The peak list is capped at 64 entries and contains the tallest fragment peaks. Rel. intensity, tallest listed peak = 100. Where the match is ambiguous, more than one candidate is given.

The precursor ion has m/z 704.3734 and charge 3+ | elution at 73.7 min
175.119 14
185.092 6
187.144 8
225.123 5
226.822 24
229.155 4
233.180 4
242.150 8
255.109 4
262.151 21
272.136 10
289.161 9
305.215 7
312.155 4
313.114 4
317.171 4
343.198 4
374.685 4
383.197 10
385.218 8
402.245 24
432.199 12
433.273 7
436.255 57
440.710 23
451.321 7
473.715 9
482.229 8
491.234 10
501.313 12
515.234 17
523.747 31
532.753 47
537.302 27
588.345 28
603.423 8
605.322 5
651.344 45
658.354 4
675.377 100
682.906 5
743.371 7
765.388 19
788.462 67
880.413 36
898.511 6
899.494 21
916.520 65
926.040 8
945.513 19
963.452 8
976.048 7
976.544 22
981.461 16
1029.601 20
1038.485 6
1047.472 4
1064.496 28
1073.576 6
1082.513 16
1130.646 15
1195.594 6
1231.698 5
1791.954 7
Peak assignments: y1 (175.119), y2 (289.161), y3 (402.245), y4 (501.313), y5 (588.345), y6 (675.377), y7 (788.462), y8 (916.520), y9 (1029.601), y10 (1130.646), y11 (1231.698), b1 (436.255), b2 (537.302), b3 (651.344), b4 (765.388), b5 (880.413), b6 (981.461), b7 (1082.513), b8 (1195.594), y2-NH3 (272.136), y3-NH3 (385.218), y6-NH3 (658.354), y8-H2O (898.511), y8-NH3 (899.494), b6-H2O (963.452), b7-H2O (1064.496), internal LQ (242.150), internal TLQ (343.198), tag ion (305.215)
Likeliest peptide: [TMTpro]-MTNNDTTLQLSSVLNR (99%)
Elemental formula: C81[13C]7H152N24[15N]2O31S
Monoisotopic mass: 2110.1013 Da
Precursor mass error: -1.4 ppm
Matched intensity: 64%
Cleavages seen: 15 of 15
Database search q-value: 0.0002
Order not shown by the fragments: none

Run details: The sample was digested using trypsin. Run on Orbitrap Fusion Lumos.